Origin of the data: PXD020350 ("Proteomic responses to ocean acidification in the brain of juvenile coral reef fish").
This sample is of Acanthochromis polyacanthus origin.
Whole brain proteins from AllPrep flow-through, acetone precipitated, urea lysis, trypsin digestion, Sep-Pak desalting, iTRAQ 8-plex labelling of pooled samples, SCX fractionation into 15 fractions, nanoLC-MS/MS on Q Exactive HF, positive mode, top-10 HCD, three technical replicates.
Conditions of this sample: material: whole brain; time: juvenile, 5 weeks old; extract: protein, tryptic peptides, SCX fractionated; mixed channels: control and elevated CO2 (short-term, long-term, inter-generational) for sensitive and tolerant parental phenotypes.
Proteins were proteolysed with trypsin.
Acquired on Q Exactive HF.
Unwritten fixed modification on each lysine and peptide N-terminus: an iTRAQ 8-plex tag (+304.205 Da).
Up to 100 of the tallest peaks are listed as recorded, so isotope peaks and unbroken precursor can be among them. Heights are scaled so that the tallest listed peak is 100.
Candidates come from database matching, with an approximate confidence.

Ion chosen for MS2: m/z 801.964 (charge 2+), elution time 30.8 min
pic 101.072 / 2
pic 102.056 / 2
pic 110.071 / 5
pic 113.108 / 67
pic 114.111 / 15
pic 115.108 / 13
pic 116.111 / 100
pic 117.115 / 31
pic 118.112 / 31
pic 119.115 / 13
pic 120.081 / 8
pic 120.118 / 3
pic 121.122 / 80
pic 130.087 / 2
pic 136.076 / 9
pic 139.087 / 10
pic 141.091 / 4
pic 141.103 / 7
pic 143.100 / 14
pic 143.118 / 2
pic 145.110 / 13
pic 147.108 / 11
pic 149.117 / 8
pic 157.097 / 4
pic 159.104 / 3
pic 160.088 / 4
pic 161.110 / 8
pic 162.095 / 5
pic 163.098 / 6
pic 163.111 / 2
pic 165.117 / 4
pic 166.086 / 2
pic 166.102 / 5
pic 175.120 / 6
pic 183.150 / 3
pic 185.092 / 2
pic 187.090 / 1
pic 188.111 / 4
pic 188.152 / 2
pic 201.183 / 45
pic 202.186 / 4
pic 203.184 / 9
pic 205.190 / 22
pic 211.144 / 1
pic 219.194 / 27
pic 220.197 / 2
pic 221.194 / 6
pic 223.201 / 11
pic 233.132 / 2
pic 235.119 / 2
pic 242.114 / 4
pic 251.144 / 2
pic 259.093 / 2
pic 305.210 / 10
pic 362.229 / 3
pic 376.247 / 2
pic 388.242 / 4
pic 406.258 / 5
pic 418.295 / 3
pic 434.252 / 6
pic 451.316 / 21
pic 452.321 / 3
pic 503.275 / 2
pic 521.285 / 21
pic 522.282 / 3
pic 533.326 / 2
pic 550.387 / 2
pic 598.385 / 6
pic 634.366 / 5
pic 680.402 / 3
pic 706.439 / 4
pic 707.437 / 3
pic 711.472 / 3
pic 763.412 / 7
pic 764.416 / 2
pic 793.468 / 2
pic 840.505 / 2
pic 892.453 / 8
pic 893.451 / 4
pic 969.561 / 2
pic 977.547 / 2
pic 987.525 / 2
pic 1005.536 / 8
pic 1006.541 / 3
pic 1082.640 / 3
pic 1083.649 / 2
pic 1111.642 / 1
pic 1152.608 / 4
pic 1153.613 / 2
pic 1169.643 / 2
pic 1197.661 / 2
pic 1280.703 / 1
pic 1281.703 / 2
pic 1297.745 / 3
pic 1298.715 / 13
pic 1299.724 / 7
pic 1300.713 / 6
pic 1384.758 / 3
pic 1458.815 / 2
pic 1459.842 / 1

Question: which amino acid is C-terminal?
The residue is lysine (K).

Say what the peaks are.
451.316 = y1 +K; 598.385 = y2 +F; 711.472 = y3 +L; 840.505 = y4 +E; 969.561 = y5 +E; 1082.640 = y6 +I; 1197.661 = y7 +D; 406.258 = b1 +T; 521.285 = b2 +D; 634.366 = b3 +I; 763.412 = b4 +E; 892.453 = b5 +E; 1005.536 = b6 +L; 1152.608 = b7 +F; 503.275 = b2-H2O; 987.525 = b6-H2O; 977.547 = a6; 102.056 = immonium E; 305.210 = whole tag; 113.108 = reporter ion; 114.111 = reporter ion; 115.108 = reporter ion; 116.111 = reporter ion; 117.115 = reporter ion; 118.112 = reporter ion; 119.115 = reporter ion; 120.118 = reporter ion; 121.122 = reporter ion; 452.321 = y1 isotope; 764.416 = b4 isotope; 893.451 = b5 isotope; 1006.541 = b6 isotope; 1083.649 = y6 isotope; 1153.613 = b7 isotope

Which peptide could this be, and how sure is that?
- TDIEELFK (confident, 99%)